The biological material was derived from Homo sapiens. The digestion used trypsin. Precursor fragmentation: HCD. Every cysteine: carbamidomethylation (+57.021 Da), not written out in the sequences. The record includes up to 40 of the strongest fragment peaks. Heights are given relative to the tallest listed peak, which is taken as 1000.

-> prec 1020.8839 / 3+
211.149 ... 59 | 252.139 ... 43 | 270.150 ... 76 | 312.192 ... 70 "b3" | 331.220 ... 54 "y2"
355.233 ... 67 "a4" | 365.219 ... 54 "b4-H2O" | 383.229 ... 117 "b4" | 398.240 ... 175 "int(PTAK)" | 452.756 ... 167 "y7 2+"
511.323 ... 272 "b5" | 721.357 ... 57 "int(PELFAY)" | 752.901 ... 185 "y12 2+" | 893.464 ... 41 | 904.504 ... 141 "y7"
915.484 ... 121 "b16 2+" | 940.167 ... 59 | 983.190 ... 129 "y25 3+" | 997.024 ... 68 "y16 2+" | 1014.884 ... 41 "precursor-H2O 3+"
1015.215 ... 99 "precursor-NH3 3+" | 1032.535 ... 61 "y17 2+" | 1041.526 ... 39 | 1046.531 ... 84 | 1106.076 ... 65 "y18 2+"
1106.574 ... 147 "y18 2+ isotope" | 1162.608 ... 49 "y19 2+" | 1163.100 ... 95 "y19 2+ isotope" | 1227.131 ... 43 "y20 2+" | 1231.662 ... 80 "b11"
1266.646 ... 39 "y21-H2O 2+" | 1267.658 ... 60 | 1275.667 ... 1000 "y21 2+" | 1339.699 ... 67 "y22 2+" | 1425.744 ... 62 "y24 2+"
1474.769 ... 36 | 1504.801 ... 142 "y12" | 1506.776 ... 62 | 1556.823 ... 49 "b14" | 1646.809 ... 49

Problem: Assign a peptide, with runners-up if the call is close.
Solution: IPTAKPELFAYPLDWSIVDSILMERR 0.99